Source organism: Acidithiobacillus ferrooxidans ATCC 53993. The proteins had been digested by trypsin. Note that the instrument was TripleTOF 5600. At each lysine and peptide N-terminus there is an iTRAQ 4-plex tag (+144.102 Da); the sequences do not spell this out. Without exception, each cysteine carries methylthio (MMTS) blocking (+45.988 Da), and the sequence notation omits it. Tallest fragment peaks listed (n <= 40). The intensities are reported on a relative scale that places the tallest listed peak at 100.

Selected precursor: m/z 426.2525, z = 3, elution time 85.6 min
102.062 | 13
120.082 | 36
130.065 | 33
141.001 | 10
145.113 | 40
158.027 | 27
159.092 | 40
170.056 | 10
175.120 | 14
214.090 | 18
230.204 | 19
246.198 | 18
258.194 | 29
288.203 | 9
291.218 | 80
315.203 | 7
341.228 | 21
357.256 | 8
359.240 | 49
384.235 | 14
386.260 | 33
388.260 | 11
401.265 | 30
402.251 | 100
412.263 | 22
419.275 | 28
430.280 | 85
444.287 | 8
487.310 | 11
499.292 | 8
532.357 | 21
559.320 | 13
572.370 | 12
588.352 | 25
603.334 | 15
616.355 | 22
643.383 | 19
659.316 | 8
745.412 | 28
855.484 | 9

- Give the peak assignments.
  159.09 is Imm-W, 258.19 is b1, 291.22 is y1, 341.23 is b2-H2O, 359.24 is b2, 401.27 is y2-H2O, 402.25 is y2-NH3, 412.26 is b3-H2O, 419.28 is y2, 430.28 is b3, 532.36 is y3, 616.36 is b4, 643.38 is y4-H2O, 745.41 is b5

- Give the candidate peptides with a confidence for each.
  LTAWELQK
How sure: 99%